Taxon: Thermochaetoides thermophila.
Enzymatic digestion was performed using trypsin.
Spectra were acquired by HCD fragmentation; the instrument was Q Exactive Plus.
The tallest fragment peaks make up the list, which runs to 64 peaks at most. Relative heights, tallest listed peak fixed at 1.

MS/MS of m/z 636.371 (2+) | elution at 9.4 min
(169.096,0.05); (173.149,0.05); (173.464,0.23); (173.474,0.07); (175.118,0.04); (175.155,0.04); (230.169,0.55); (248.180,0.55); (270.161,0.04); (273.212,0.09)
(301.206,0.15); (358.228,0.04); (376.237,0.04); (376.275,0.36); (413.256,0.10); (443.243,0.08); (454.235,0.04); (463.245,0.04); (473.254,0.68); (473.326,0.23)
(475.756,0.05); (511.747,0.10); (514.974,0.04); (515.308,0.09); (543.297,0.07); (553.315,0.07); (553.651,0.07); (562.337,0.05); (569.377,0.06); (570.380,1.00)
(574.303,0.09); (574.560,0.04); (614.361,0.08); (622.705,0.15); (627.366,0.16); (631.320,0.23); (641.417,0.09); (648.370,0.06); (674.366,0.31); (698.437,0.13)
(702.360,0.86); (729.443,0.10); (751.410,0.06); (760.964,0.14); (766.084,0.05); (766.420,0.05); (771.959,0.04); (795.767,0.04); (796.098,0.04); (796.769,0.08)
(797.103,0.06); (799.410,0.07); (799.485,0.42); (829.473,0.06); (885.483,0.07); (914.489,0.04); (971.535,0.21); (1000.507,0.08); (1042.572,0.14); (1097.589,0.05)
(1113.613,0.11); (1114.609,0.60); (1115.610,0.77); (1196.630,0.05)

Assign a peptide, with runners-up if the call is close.
[TMT6plex]-AGDTGAPPK[TMT6plex] (99%)

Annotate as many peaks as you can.
y3 570.38
b6 702.36
b3 473.25
intact tag 230.17
y6 799.49
y1 376.28
a6 674.37
y2 473.33
b5 631.32
y8 971.54
prec-H2O(2+) 627.37
b1 301.21
y5 698.44
y4 641.42
a1 273.21
b4 574.30
b7 799.41
AP internal 169.10
b2 358.23

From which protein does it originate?
ATPase inhibitor, mitochondrial (CTHT_0054400, G0SBQ4, Chaetomium thermophilum), residues 29 to 37.

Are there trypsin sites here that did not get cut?
None were missed.